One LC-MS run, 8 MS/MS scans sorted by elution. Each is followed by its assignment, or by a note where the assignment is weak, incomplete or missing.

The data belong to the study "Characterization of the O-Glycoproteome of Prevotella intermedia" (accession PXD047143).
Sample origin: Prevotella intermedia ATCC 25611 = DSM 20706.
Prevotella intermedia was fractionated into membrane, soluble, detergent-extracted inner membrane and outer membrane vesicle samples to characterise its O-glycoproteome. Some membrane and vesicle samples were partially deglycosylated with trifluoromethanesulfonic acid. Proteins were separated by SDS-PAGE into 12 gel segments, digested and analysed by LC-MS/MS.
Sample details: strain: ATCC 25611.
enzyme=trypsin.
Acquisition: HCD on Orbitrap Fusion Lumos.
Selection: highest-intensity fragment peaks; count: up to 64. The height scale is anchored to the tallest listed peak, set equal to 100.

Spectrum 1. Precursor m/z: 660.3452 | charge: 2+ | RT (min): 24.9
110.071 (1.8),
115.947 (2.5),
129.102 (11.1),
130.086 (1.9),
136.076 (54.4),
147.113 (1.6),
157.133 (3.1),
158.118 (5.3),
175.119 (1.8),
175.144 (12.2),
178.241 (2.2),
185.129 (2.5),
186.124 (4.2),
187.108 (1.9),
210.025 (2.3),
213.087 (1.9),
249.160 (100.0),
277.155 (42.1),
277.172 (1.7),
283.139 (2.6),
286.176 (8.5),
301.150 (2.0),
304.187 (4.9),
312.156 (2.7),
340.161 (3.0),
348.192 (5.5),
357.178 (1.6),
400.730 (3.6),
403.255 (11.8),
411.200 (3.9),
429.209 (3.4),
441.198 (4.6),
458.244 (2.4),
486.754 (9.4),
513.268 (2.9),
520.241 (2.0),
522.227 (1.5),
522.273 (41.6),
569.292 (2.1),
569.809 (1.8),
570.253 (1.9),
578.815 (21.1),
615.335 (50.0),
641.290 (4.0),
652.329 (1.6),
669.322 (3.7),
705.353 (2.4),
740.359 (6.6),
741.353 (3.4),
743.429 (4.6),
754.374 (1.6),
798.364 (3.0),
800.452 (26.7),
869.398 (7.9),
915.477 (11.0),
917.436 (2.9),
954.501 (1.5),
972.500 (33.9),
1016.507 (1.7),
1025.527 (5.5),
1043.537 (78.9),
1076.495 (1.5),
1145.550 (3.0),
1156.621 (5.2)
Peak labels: none
Ranking: no reliable match
Precursor neutral mass: 1318.676 Da

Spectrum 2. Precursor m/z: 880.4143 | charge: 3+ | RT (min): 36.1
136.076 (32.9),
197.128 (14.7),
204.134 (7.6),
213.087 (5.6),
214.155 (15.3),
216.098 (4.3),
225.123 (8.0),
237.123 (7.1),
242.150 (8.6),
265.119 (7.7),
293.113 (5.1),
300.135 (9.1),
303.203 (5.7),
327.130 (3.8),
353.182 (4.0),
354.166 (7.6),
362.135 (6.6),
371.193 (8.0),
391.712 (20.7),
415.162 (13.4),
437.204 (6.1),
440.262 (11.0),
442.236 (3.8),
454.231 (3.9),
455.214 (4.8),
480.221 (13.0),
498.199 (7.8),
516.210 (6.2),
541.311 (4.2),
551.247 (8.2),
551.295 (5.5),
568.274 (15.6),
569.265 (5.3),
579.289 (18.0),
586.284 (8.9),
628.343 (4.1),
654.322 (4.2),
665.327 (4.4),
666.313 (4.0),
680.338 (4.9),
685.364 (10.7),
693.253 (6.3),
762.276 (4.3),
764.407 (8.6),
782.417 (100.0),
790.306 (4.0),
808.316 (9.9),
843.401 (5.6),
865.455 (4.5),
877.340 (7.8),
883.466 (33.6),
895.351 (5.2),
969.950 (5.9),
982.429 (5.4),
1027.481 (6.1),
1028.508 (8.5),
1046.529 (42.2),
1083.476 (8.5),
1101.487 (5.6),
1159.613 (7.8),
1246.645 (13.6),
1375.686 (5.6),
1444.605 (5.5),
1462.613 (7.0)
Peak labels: [(136.076, "imm Y"), (204.134, "y2"), (214.155, "a2"), (216.098, "TN internal"), (225.123, "b2-NH3"), (237.123, "TY-CO internal"), (242.150, "b2"), (265.119, "TY internal"), (293.113, "YE internal"), (300.135, "PW[Oxidation] internal"), (303.203, "y3"), (353.182, "b3-H2O"), (354.166, "b3-NH3"), (371.193, "b3"), (391.712, "y8^2"), (415.162, "PW[Oxidation]D internal"), (440.262, "y4"), (442.236, "y9^2"), (454.231, "b4-H2O"), (455.214, "b4-NH3"), (480.221, "PGSTH internal"), (516.210, "PW[Oxidation]DT internal"), (541.311, "y5"), (568.274, "b5-H2O"), (579.289, "PGSTHV internal"), (586.284, "b5"), (628.343, "y6"), (665.327, "b6-H2O"), (666.313, "b6-NH3"), (685.364, "y7"), (764.407, "y8-H2O"), (782.417, "y8"), (808.316, "PW[Oxidation]DTYE internal"), (865.455, "y9-H2O"), (883.466, "y9"), (969.950, "y17-H2O^2"), (982.429, "b8-H2O"), (1027.481, "y18^2"), (1046.529, "y10"), (1083.476, "b9-H2O"), (1101.487, "b9"), (1159.613, "y11"), (1246.645, "y12"), (1375.686, "y13"), (1462.613, "b12-H2O")]
Ranking:
#1 QLETNPW[Oxidation]DTYESIYTPGSTHVGK (prob. 75%)
Precursor neutral mass: 2638.221 Da

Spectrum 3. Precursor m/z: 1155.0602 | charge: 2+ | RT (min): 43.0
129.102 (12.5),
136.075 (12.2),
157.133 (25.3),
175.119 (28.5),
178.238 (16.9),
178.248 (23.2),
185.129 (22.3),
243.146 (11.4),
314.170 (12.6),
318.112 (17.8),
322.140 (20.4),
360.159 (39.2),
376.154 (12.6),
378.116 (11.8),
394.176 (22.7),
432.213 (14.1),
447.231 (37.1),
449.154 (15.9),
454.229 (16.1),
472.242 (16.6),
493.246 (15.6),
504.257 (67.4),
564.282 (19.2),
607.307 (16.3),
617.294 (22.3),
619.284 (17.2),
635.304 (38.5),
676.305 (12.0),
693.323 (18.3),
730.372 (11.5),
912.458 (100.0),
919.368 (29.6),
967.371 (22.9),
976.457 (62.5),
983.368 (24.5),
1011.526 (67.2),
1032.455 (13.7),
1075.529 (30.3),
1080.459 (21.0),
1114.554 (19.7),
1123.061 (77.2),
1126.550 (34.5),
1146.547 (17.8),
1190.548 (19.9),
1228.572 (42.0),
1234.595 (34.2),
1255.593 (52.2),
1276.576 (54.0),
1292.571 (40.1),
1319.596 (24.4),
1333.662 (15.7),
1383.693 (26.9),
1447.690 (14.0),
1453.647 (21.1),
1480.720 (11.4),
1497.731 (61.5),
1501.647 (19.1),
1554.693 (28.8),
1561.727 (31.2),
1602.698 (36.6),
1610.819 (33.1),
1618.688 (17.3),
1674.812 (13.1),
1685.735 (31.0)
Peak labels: [(136.075, "imm Y"), (157.133, "a2"), (175.119, "y1"), (185.129, "b2"), (314.170, "b3"), (322.140, "TGY internal"), (376.154, "M[Oxidation]LD internal"), (454.229, "b5-H2O"), (472.242, "b5"), (504.257, "y3"), (607.307, "a6"), (617.294, "b6-H2O"), (619.284, "y4"), (635.304, "b6"), (730.372, "b7-H2O"), (912.458, "y7-CH4SO"), (976.457, "y7"), (1011.526, "y8-CH4SO"), (1075.529, "y8"), (1123.061, "p-CH4SO^2"), (1126.550, "y9-CH4SO"), (1146.547, "p-NH3^2"), (1190.548, "y9"), (1234.595, "b11"), (1255.593, "y10-CH4SO"), (1319.596, "y10"), (1333.662, "b12"), (1383.693, "y11-CH4SO"), (1447.690, "y11"), (1497.731, "y12-CH4SO"), (1561.727, "y12"), (1610.819, "y13-CH4SO"), (1674.812, "y13")]
Ranking:
#1 ALETGYINKEDVPM[Oxidation]LDE[Methyl]WR (prob. 85%)
Calculated mass: 2308.1045 Da | Explained intensity: 59% | Cleavages seen: 13 of 18 | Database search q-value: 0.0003 | Protein match: Orotate phosphoribosyltransferase (pyrE, A0A0H5B1T6) | Location: 184-202 | Precursor neutral mass: 2308.106 Da

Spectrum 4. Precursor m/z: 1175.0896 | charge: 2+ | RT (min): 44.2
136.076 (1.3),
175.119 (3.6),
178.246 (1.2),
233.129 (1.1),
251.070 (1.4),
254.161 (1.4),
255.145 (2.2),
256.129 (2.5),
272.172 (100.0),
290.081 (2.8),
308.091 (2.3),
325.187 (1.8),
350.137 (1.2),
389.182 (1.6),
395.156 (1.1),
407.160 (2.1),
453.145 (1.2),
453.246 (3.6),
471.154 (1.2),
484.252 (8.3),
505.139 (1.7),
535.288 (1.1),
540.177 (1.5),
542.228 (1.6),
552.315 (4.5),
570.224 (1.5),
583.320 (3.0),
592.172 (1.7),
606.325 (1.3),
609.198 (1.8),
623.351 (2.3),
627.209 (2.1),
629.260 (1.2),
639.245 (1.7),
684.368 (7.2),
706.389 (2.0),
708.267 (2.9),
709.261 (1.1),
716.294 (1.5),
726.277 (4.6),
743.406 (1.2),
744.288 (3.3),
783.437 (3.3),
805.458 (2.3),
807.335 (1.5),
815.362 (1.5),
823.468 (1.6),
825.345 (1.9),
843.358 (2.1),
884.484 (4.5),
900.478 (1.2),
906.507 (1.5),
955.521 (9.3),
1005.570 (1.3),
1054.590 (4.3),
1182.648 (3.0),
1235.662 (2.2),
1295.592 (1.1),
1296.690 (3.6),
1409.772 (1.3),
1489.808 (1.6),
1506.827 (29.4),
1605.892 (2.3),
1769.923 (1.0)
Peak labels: [(136.076, "imm Y"), (175.119, "y1"), (251.070, "SM[Dioxidation] internal"), (254.161, "y2-H2O"), (255.145, "y2-NH3"), (256.129, "b3-H2O"), (272.172, "y2"), (290.081, "GSM[Dioxidation]-H2O internal"), (308.091, "GSM[Dioxidation] internal"), (325.187, "PLN internal"), (350.137, "SM[Dioxidation]V internal"), (395.156, "SSYG internal"), (407.160, "GSM[Dioxidation]V internal"), (453.246, "PLNQ internal"), (471.154, "YGSM[Dioxidation] internal"), (484.252, "y4"), (552.315, "PLNQV internal"), (583.320, "y5"), (623.351, "PLNQVA internal"), (684.368, "y6"), (716.294, "a7"), (726.277, "b7-H2O"), (744.288, "b7"), (783.437, "y7"), (815.362, "a8"), (825.345, "b8-H2O"), (843.358, "b8"), (884.484, "y8"), (955.521, "y9"), (1054.590, "y10"), (1182.648, "y11"), (1295.592, "b12"), (1296.690, "y12"), (1409.772, "y13"), (1489.808, "y14-NH3"), (1506.827, "y14"), (1605.892, "y15")]
Ranking:
#1 VSSYGSM[Dioxidation]VPLNQVATVTVPDPR (prob. 85%)
Calculated mass: 2348.1682 Da | Explained intensity: 85% | Cleavages seen: 14 of 21 | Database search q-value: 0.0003 | Protein match: Ribosome-recycling factor (frr, A0A0H5B560) | Location: 44-65 | Precursor neutral mass: 2348.165 Da

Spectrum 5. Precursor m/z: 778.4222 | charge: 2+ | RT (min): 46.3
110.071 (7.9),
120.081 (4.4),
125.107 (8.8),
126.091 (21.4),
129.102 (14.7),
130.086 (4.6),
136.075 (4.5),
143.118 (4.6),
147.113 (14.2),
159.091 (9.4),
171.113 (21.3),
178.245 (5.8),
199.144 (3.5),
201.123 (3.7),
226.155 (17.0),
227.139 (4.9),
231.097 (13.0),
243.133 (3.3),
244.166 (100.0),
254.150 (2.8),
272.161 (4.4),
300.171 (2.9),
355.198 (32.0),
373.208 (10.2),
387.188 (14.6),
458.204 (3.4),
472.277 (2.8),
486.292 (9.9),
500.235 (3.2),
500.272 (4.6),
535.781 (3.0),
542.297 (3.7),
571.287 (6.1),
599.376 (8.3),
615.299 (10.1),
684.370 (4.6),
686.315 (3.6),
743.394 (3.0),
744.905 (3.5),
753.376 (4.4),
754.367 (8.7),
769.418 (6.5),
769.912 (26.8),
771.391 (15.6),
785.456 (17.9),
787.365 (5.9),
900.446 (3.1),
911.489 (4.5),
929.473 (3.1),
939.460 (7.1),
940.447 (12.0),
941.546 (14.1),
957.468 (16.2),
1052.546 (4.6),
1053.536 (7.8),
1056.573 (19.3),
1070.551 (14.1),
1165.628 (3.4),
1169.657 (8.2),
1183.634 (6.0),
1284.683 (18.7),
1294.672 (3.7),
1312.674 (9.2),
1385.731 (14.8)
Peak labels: [(129.102, "y1-H2O"), (130.086, "y1-NH3"), (143.118, "a1"), (147.113, "y1"), (159.091, "imm W"), (171.113, "b1"), (226.155, "y2-H2O"), (227.139, "y2-NH3"), (243.133, "IE internal"), (244.166, "y2"), (254.150, "b2-H2O"), (272.161, "b2"), (300.171, "WI internal"), (355.198, "y3-H2O"), (373.208, "y3"), (387.188, "b3"), (458.204, "DGVW internal"), (472.277, "a4"), (486.292, "y4"), (500.272, "b4"), (535.781, "b9^2"), (542.297, "WIIE internal"), (599.376, "y5"), (615.299, "b5"), (684.370, "y12-H2O^2"), (743.394, "a7"), (753.376, "b7-H2O"), (754.367, "b7-NH3"), (769.418, "p-H2O^2"), (769.912, "p-NH3^2"), (771.391, "b7"), (785.456, "y6"), (929.473, "a8"), (939.460, "b8-H2O"), (940.447, "b8-NH3"), (941.546, "y8"), (957.468, "b8"), (1052.546, "b9-H2O"), (1056.573, "y9"), (1070.551, "b9"), (1165.628, "b10-H2O"), (1169.657, "y10"), (1183.634, "b10"), (1284.683, "y11"), (1294.672, "b11-H2O"), (1312.674, "b11"), (1385.731, "y12")]
Ranking:
#1 [Acetyl]-KTDIDGVWIIEPK (prob. 90%)
Calculated mass: 1554.8294 Da | Explained intensity: 83% | Cleavages seen: 11 of 12 | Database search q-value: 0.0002 | Precursor neutral mass: 1554.830 Da

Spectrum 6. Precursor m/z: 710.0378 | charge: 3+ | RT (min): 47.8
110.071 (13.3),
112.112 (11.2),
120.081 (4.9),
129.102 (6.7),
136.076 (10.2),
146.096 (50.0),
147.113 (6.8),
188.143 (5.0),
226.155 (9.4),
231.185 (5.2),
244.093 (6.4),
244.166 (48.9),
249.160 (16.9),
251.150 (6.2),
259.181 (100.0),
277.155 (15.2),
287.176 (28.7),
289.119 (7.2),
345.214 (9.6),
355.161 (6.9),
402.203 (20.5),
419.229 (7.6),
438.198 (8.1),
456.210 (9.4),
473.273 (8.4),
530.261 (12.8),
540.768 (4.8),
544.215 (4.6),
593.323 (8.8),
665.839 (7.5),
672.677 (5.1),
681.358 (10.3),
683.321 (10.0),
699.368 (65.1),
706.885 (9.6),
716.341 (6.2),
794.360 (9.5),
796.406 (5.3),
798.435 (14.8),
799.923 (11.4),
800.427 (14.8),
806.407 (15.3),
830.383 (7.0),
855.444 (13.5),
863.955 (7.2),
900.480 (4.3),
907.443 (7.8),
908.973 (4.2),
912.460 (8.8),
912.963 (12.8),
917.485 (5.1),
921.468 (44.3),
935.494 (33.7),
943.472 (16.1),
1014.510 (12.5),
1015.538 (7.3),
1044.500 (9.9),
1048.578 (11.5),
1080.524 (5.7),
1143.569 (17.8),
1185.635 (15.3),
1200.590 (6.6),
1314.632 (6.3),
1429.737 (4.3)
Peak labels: [(110.071, "imm H"), (112.112, "a1"), (120.081, "imm F"), (129.102, "y1-H2O"), (147.113, "y1"), (226.155, "y2-H2O"), (244.093, "DQ internal"), (244.166, "y2"), (251.150, "IH internal"), (259.181, "a2"), (287.176, "b2"), (345.214, "y3"), (355.161, "PEGA internal"), (402.203, "b3"), (456.210, "PEGAT internal"), (473.273, "y5"), (530.261, "b4"), (540.768, "b8^2"), (544.215, "DQWN internal"), (593.323, "y11^2"), (665.839, "b10^2"), (681.358, "y7-H2O"), (699.368, "y7"), (706.885, "y13^2"), (716.341, "b5"), (798.435, "y8"), (799.923, "y14^2"), (800.427, "y14^2 M+1"), (830.383, "b6"), (855.444, "y15-NH3^2"), (863.955, "y15^2"), (912.460, "y16-H2O^2"), (912.963, "y16-NH3^2"), (917.485, "y9-H2O"), (921.468, "y16^2"), (935.494, "y9"), (943.472, "b7"), (1048.578, "y10"), (1080.524, "b8"), (1185.635, "y11"), (1429.737, "b11")]
Ranking:
#1 [Delta:H(2)C(2)]-IFDQWNIHIHVPEGATPK (prob. 85%)
Calculated mass: 2127.0902 Da | Explained intensity: 73% | Cleavages seen: 14 of 17 | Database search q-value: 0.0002 | Protein match: Lon protease (lon, A0A2M8TTH5) | Location: 686-703 | Precursor neutral mass: 2127.092 Da

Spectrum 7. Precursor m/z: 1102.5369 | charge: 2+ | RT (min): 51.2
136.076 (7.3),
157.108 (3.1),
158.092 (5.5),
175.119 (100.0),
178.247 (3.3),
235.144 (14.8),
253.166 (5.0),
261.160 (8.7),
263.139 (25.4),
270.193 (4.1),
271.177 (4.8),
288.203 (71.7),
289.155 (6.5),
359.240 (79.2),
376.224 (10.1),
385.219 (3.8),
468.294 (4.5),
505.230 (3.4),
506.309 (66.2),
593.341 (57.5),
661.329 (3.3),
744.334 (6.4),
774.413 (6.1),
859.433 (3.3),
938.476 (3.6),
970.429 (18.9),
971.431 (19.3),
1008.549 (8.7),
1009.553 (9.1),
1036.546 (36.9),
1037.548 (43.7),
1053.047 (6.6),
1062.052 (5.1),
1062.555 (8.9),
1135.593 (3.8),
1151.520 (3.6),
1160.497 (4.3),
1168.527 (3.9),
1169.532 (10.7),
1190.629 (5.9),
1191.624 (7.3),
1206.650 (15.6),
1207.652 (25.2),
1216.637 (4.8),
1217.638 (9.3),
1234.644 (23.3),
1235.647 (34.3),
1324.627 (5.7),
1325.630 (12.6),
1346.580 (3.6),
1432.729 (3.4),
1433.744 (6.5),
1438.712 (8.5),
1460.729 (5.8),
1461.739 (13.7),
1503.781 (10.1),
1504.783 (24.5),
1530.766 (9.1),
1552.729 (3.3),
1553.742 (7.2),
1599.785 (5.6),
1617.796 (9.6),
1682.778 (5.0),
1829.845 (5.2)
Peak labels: [(136.076, "imm Y"), (157.108, "y1-H2O"), (158.092, "y1-NH3"), (175.119, "y1"), (235.144, "a2"), (261.160, "LF internal"), (263.139, "b2"), (270.193, "y2-H2O"), (271.177, "y2-NH3"), (288.203, "y2"), (359.240, "y3"), (376.224, "b3"), (385.219, "DLR internal"), (468.294, "LRPT internal"), (505.230, "LFED internal"), (506.309, "y4"), (593.341, "y5"), (744.334, "y6"), (970.429, "y8"), (971.431, "y8 M+1"), (1008.549, "a8"), (1009.553, "a8 M+1"), (1036.546, "b8"), (1037.548, "b8 M+1"), (1168.527, "y10"), (1206.650, "a10"), (1216.637, "b10-H2O"), (1234.644, "b10"), (1235.647, "b10 M+1"), (1324.627, "y11"), (1460.729, "b12"), (1552.729, "y13")]
Ranking:
#1 VYLFEDLRPTPEC[Trioxidation]SFAIR (prob. 90%)
Calculated mass: 2203.0620 Da | Explained intensity: 74% | Cleavages seen: 12 of 17 | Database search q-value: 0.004 | Precursor neutral mass: 2203.059 Da

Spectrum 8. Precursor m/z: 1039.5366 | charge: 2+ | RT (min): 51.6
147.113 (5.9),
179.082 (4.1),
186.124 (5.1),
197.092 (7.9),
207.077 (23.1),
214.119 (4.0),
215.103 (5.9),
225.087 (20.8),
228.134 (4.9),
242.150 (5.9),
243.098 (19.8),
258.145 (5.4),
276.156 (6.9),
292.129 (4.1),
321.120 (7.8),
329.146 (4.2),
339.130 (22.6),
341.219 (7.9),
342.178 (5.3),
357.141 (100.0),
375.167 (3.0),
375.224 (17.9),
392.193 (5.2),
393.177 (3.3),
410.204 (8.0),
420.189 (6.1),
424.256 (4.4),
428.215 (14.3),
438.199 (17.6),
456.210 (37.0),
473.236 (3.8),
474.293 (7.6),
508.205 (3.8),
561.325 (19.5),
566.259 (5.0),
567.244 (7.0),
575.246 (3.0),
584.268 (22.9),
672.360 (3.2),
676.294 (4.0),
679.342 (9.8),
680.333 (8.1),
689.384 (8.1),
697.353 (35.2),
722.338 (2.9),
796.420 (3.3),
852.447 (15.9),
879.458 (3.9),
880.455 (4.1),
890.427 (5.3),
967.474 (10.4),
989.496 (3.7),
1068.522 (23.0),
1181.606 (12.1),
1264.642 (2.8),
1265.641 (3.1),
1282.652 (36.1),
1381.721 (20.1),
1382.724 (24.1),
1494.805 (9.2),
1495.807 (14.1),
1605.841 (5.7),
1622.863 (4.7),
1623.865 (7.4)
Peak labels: [(147.113, "y1"), (186.124, "NV-CO internal"), (214.119, "NV internal"), (215.103, "a2"), (225.087, "b2-H2O"), (228.134, "VQ internal"), (242.150, "QL internal"), (243.098, "b2"), (258.145, "y2-H2O"), (276.156, "y2"), (292.129, "YQ internal"), (329.146, "a3"), (339.130, "b3-H2O"), (341.219, "VQL internal"), (342.178, "NVQ internal"), (357.141, "b3"), (375.224, "y3"), (428.215, "a4"), (438.199, "b4-H2O"), (456.210, "b4"), (474.293, "y4"), (508.205, "TDYQ internal"), (561.325, "y5"), (566.259, "b5-H2O"), (567.244, "b5-NH3"), (584.268, "b5"), (672.360, "y6-NH3"), (679.342, "b6-H2O"), (689.384, "y6"), (697.353, "b6"), (796.420, "b7"), (852.447, "y7"), (879.458, "b8-H2O"), (880.455, "b8-H2O M+1"), (967.474, "y8"), (1068.522, "y9"), (1181.606, "y10"), (1264.642, "y11-H2O"), (1265.641, "y11-H2O M+1"), (1282.652, "y11"), (1381.721, "y12"), (1382.724, "y12 M+1"), (1494.805, "y13"), (1495.807, "y13 M+1"), (1605.841, "y14-NH3"), (1622.863, "y14"), (1623.865, "y14 M+1")]
Ranking:
#1 [Acetyl]-EANVQLVTLTDYQSVVEK (prob. 85%)
Calculated mass: 2077.0579 Da | Explained intensity: 86% | Cleavages seen: 16 of 17 | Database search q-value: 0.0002 | Protein match: Orotate phosphoribosyltransferase (pyrE, A0A2G9IHA2) | Location: 166-183 | Precursor neutral mass: 2077.059 Da